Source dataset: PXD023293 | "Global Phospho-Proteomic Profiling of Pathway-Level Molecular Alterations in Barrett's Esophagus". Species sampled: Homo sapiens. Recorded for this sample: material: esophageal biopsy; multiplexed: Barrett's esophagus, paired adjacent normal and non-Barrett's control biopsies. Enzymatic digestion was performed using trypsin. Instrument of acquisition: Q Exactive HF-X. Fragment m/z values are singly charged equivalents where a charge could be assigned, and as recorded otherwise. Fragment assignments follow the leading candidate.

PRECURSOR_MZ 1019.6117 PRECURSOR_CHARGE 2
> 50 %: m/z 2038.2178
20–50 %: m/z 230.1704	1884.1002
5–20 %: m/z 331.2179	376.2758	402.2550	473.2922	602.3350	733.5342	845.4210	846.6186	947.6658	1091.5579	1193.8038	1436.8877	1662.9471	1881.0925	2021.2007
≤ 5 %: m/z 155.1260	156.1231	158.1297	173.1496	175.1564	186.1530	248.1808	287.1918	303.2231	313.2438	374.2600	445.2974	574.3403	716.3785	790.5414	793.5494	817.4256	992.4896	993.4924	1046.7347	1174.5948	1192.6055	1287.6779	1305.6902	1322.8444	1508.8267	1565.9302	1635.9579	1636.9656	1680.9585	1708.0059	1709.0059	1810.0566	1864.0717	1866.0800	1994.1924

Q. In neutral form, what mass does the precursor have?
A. 2037.209 Da [(m/z − 1.00728) × 2].

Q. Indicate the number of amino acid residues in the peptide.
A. 12 residues.

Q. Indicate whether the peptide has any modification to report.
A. Yes, the following: a TMT 6/10/11-plex tag on the N-terminus, a TMT 6/10/11-plex tag on K11 and a TMT 6/10/11-plex tag on K12.

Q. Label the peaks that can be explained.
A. 376.28: y1 +K(+229.16), 733.53: y2 +K(+229.16), 846.62: y3 +L, 947.67: y4 +T, 1046.73: y5 +V, 1193.80: y6 +F, 1322.84: y7 +E, 1436.89: y8 +N, 1565.93: y9 +E, 1636.97: y10 +A, 1708.01: y11 +A, 331.22: b1 +(+229.16)-T, 402.26: b2 +A, 473.29: b3 +A, 602.34: b4 +E, 716.38: b5 +N, 845.42: b6 +E, 992.49: b7 +F, 1091.56: b8 +V, 1192.61: b9 +T, 1305.69: b10 +L, 1662.95: b11 +K(+229.16), 1174.59: b9-18, 1287.68: b10-18, 303.22: a1, 374.26: a2, 445.30: a3, 574.34: a4, 817.43: a6, 2038.22: parent, 230.17: tag ion, 993.49: b7 isotope, 1709.01: y11 isotope

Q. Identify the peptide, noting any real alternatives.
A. (+229.16)-TAAENEFVTLK(+229.16)K(+229.16) [0.99]

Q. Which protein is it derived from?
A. Keratin, type II cytoskeletal 6A (KRT6A, P02538), residues 261 to 272 (not unique: other genes encoding it, 3).